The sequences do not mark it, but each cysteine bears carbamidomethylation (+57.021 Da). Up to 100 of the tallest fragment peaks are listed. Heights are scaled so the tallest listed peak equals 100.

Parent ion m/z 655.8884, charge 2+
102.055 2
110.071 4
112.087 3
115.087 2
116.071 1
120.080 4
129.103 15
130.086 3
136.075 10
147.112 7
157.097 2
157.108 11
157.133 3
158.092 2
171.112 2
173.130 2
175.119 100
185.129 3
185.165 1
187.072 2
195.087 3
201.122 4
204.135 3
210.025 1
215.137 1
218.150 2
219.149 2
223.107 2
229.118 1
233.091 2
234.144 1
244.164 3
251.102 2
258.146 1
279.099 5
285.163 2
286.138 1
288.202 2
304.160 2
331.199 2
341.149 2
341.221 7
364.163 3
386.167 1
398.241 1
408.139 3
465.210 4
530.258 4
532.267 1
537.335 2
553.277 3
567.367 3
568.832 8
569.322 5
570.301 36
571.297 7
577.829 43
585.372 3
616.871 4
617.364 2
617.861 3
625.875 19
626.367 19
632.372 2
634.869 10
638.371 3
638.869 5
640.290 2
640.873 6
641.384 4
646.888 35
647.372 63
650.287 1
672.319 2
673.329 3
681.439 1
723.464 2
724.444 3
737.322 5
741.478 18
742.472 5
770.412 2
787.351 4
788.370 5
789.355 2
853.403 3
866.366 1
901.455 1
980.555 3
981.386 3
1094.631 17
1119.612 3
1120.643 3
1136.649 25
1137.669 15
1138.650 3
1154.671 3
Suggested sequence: RQAVDISPLRR
Confidence: very strong, 99%
Calculated mass: 1309.7579 Da
Precursor mass error: +3.3 ppm
Residues whose order the peaks leave open: A3-D5, I6-S7, P8-L9
Annotated peaks: y1+ 175.119, y6+ 741.478, y10+ 1154.671, y10++ 577.829, b2+ 285.163, b5+ 570.301, b7+ 770.412, b9+ 980.555, b10+ 1136.649, b10++ 568.832, y1-H2O+ 157.108, y1-NH3+ 158.092, y6-H2O+ 723.464, y6-NH3+ 724.444, y10-NH3++ 569.322, b5-NH3+ 553.277, b10-NH3+ 1119.612, prec-H2O++ 646.888, prec-NH3++ 647.372, internal-AV 171.112, internal-IS-CO 173.130, internal-IS 201.122, internal-DI 229.118, internal-AVD 286.138, imm(R-NH3) 112.087

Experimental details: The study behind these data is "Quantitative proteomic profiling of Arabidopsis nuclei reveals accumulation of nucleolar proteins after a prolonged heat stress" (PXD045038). Species of origin: Arabidopsis thaliana. The study asks how heat stress changes the nuclear proteome of Arabidopsis seedlings. Nuclei were isolated from 15-day-old Col-0 seedlings at 22 °C, after 37 °C for 4 h or 24 h, and after 24 h recovery at 22 °C, with three biological replicates each, and analysed by label-free quantification. Recorded for this sample: strain: Col-0; material: seedling nuclei; time: 15-day-old seedlings; medium: MS medium with 1% sucrose; extract: nuclear protein extract. Digestion was done with trypsin. The peptides were measured on Q Exactive Plus.